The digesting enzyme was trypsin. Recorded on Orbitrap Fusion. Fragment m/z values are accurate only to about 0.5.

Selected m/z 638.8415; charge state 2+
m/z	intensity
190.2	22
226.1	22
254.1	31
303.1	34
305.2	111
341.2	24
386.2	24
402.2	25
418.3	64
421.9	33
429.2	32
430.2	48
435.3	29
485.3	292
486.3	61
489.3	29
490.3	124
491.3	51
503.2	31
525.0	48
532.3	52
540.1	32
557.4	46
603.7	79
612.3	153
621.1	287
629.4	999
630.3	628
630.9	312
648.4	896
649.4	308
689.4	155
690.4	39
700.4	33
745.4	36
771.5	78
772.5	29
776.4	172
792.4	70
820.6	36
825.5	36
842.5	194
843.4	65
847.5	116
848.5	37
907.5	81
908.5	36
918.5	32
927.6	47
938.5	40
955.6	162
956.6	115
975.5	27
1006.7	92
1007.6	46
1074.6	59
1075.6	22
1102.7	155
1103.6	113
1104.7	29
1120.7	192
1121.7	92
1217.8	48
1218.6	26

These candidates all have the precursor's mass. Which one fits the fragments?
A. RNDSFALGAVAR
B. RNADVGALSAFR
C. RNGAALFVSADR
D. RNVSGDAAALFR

(D)

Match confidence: 0.99
Ions assigned: 629.4: b6, 648.4: y6, 649.4: y6 M+1, 842.5: b9, 1120.7: y11, 955.6: b10, 1102.7: b11, 612.3: b6-NH3, 956.6: b10 M+1, 305.2: y2-NH3, 1121.7: y11 M+1, 1006.7: y10, 907.5: y9, 771.5: b8, 843.4: b9 M+1, 418.3: y3-NH3, 1074.6: a11, 927.6: a10, 1007.6: y10 M+1, 938.5: b10-NH3, 908.5: y9 M+1, 745.4: y7-H2O, 820.6: y8, 825.5: b9-NH3, 700.4: b7, 254.1: b2-NH3, 435.3: y3, 772.5: b8 M+1, 489.3: y4-NH3